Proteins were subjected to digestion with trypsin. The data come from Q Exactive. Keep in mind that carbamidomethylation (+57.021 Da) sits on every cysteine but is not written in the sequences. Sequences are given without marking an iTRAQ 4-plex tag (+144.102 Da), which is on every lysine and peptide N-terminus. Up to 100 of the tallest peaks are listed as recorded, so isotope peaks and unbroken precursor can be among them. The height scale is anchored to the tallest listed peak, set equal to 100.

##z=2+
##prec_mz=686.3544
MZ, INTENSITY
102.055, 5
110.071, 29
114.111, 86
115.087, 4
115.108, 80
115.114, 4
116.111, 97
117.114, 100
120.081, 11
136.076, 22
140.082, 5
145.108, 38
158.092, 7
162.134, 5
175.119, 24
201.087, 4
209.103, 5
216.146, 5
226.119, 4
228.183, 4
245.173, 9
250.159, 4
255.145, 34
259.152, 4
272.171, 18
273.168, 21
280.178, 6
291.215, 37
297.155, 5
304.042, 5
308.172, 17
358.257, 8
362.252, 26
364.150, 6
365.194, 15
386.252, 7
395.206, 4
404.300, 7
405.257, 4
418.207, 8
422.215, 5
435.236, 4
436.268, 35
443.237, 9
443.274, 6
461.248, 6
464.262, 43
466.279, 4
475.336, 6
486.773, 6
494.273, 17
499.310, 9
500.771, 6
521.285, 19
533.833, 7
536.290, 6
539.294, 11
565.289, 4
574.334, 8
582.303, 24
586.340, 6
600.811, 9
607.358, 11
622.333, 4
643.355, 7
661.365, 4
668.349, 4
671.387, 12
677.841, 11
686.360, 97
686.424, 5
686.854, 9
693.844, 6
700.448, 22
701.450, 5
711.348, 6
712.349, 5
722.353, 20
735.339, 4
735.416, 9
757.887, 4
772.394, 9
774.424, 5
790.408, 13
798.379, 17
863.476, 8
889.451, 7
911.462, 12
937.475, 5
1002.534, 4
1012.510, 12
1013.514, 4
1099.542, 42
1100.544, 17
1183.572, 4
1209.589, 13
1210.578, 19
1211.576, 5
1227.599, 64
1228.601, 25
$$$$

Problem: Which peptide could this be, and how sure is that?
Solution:
1. QSTLSEFYPR 0.99

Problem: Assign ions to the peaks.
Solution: imm(E) 102.055, reporter ion 114.111, reporter ion 115.108, reporter ion 115.114, reporter ion 116.111, reporter ion 117.114, imm(F) 120.081, imm(Y) 136.076, cleaved tag 145.108, y1-NH3 158.092, y1 175.119, a1 245.173, y2-NH3 255.145, y2 272.171, b1 273.168, SEF internal 364.150, y3-NH3 418.207, y3 435.236, b3-H2O 443.237, b3 461.248, b4 574.334, y4 582.303, b5-H2O 643.355, b5 661.365, prec-NH3²⁺ 677.841, prec²⁺ 686.360, y5 711.348, y5 M+1 712.349, b6-H2O 772.394, b6 790.408, y6 798.379, y7 911.462, b7 937.475, y8 1012.510, y8 M+1 1013.514, y9 1099.542, y9 M+1 1100.544

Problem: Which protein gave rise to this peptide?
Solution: V-type proton ATPase subunit B, brain isoform (Atp6v1b2, P62814), residues 497 to 506.

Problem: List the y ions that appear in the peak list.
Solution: y1, y2, y3, y4, y5, y6, y7, y8 and y9.

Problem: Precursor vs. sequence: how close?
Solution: Theory gives m/z 686.3549; the error is then -0.7 ppm.

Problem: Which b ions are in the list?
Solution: b1, b3, b4, b5, b6 and b7.